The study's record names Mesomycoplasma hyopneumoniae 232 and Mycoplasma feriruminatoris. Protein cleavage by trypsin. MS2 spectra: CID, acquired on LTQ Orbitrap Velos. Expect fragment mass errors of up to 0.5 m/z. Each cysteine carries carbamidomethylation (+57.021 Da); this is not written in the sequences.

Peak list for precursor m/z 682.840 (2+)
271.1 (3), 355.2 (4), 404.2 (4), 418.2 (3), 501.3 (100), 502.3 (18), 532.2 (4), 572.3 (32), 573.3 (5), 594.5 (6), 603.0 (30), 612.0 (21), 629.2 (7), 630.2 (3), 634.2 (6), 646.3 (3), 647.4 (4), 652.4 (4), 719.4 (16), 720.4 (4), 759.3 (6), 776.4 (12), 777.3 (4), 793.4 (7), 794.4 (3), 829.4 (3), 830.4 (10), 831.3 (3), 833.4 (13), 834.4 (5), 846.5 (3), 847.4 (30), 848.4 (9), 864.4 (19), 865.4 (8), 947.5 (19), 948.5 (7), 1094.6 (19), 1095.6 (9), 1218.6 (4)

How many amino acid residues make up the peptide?
12 residues in total.

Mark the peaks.
y4+ = 501.3, y5+ = 572.3, b8-NH3+ = 847.4, y10++ = 612.0, b8+ = 864.4, y8+ = 947.5, y9+ = 1094.6, y4+ iso1 = 502.3, y6+ = 719.4, y7+ = 833.4, b7-NH3+ = 776.4, y9+ iso1 = 1095.6, b8-NH3+ iso1 = 848.4, b8+ iso1 = 865.4, y8+ iso1 = 948.5, b7+ = 793.4, b6-NH3+ = 629.2, y5+ iso1 = 573.3, y7+ iso1 = 834.4, y11++ = 647.4, b7-NH3+ iso1 = 777.3, y6+ iso1 = 720.4, y3+ = 404.2, b11+ = 1218.6, b5+ = 532.2, b8-H2O+ = 846.5, b4+ = 418.2, b6+ = 646.3, b3+ = 271.1, b6-NH3+ iso1 = 630.2, b7+ iso1 = 794.4

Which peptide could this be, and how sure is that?
AAQFNNFAPWAK
Est. probability: 0.99

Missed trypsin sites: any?
It has none.